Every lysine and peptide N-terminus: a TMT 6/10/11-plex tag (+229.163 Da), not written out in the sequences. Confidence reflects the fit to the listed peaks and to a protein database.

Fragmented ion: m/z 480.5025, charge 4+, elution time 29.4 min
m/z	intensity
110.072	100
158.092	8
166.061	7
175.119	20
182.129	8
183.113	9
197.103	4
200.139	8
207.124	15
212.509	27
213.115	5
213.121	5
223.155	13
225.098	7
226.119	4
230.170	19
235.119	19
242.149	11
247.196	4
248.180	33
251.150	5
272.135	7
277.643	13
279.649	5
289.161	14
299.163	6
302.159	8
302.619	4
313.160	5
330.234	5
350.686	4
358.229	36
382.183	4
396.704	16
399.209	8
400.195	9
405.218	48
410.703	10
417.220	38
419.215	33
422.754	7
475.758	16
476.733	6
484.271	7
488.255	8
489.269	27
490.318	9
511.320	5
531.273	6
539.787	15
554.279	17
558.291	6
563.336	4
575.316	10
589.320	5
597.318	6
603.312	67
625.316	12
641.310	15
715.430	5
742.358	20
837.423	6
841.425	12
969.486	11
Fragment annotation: 175.12 [y1+ +R], 289.16 [y2+ +N], 417.22 [y3+ +Q], 554.28 [y4+ +H], 277.64 [y4++], 641.31 [y5+ +S], 742.36 [y6+ +T], 841.43 [y7+ +V], 969.49 [y8+ +Q], 358.23 [b1+ +Q], 489.27 [b2+ +M], 603.31 [b3+ +N], 837.42 [b5+ +PH], 419.22 [b5++], 475.76 [b6++ +I], 539.79 [b7++ +Q], 589.32 [b8++ +V], 158.09 [y1-NH3+], 272.14 [y2-NH3+], 399.21 [y3-H2O+], 400.20 [y3-NH3+], 476.73 [y8-NH3++], 410.70 [b5-NH3++], 531.27 [b7-NH3++], 330.23 [a1+], 575.32 [a3+], 197.10 [internal SH-CO], 207.12 [internal PH-CO], 223.16 [internal HI-CO], 225.10 [internal SH], 235.12 [internal PH], 242.15 [internal IQ], 251.15 [internal HI], 110.07 [immonium H], 230.17 [cleaved tag]
First choice: QMNPHIQVTSHQNR (firm)
Modified residues: only the fixed ones | Formula: C77[13C]4H132N27[15N]O24S | Theoretical neutral mass: 1917.9795 Da | Matched intensity: 69% | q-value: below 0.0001 | Taxon: Equus caballus | Measured neutral mass: 1917.981 Da | Order not shown by the fragments: P4-H5

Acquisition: Species: Equus caballus. Protein cleavage by trypsin. The mass spectrometer used for acquisition was Q Exactive HF.